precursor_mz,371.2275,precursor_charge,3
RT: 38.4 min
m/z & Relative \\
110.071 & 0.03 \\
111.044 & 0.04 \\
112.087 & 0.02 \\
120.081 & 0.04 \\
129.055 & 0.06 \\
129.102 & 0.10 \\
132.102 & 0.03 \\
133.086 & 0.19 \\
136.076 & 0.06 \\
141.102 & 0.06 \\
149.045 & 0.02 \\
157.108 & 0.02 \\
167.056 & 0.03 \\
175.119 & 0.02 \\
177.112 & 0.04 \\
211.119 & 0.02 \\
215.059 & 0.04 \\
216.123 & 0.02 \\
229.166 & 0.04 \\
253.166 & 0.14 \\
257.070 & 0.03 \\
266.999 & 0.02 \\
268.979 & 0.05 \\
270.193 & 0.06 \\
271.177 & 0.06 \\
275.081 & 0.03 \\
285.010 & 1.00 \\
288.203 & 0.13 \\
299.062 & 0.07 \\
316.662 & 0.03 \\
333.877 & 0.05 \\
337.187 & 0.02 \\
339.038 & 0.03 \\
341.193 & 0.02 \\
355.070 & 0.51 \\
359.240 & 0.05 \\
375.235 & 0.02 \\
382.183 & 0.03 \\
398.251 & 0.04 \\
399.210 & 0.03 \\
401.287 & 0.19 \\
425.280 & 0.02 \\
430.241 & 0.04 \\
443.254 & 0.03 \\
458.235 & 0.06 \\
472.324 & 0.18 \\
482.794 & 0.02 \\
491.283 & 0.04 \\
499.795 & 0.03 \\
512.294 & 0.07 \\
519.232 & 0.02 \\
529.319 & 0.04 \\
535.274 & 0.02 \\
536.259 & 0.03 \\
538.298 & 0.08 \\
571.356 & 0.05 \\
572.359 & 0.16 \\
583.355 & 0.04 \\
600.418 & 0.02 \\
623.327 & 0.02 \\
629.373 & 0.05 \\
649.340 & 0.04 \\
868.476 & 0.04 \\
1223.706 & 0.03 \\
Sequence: IRQNQALRL [secure]
Molecular formula: C47H86N18O13
Precursor error: -1.4 ppm
Intensity explained: 23%
Protein: Major vault protein (MVP, Q14764)
Position in protein: 168-176
Peak identities:
| m/z | ion |
|---|---|
| 132.10 | y1 |
| 288.20 | y2 |
| 401.29 | y3 |
| 472.32 | y4 |
| 499.80 | y8^2 |
| 270.19 | b2 |
| 398.25 | b3 |
| 512.29 | b4 |
| 271.18 | y2-17 |
| 583.36 | y5-17 |
| 491.28 | y8-17^2 |
| 253.17 | b2-17 |
| 623.33 | b5-17 |
| 399.21 | int. RQN |
| 112.09 | imm R-17 |

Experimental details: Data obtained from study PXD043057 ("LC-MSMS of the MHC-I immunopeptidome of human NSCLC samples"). The sample was taken from Homo sapiens. Sample conditions: material: lung tumor tissue; clinical group: non-small cell lung carcinoma; extract: MHC class I immunoprecipitation (W6/32), eluted peptides. Digestion protocol: none (no protease). Mass spectrometer used: orbitrap.